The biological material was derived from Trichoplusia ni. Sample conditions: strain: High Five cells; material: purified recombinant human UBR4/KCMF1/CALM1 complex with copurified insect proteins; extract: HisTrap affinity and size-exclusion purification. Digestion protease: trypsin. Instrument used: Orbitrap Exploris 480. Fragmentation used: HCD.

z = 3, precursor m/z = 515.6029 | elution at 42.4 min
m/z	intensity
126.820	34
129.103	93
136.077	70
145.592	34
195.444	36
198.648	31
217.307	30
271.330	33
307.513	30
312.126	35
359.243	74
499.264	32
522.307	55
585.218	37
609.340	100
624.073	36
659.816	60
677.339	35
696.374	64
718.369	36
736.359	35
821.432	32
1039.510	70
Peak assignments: immonium Y 136.077, y3 359.243, y4 522.307, y5 609.340, b12-NH3++ 677.339, y6 696.374, b6 736.359, y9 1039.510
Suggested sequence: ITYKDDLSSYLAR
Probability: 99%
Chemical formula: C69H109N17O23
Error: -0.9 ppm
Share of listed intensity explained: 46%
Bonds covered: 6 of 12
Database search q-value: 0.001
Taxon: Trichoplusia ni